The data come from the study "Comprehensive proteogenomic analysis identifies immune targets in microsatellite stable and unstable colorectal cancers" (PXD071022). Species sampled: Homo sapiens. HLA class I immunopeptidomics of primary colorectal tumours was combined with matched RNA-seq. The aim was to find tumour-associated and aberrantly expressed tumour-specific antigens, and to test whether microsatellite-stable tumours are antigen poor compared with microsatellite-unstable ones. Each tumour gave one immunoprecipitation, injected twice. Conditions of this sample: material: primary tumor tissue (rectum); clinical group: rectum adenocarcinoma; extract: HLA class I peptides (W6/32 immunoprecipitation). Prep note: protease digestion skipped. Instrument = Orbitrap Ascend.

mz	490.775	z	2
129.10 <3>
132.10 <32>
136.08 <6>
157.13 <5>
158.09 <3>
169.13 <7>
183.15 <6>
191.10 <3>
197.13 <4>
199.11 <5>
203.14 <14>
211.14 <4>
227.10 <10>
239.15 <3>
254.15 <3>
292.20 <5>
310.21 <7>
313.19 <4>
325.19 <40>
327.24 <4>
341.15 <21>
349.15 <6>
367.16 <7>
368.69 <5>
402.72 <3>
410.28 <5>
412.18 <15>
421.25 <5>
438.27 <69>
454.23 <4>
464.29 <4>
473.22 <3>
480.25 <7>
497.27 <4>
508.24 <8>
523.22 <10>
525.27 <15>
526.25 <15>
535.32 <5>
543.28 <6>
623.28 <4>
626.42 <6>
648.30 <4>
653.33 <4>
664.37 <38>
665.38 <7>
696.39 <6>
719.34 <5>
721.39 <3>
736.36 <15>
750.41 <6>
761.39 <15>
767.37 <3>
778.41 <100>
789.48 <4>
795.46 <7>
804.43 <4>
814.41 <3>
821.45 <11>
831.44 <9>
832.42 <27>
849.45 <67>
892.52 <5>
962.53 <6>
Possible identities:
1. LPVQPENAL, 98%
Modified residues: none | Backbone bonds with an ion: 7 of 8 | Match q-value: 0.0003 | Precursor neutral mass: 979.535 Da | Residues whose order the peaks leave open: L1-P2
Peak labels: 778.41 b7 | 438.27 b4 | 849.45 b8 | 325.19 int PVQ | 664.37 b6 | 132.10 y1 | 832.42 b8-NH3 | 341.15 int PEN | 412.18 int PENA | 761.39 b7-NH3 | 525.27 y5-H2O | 526.25 y5-NH3 | 203.14 y2 | 821.45 a8 | 227.10 int PE | 831.44 b8-H2O | 310.21 b3 | 169.13 int PV-CO | 750.41 a7 | 183.15 a2 | 543.28 y5 | 535.32 b5 | 410.28 a4 | 421.25 b4-NH3 | 292.20 b3-H2O | 199.11 int PE-CO | 454.23 int VQPE | 197.13 int PV | 211.14 b2 | 653.33 y6-H2O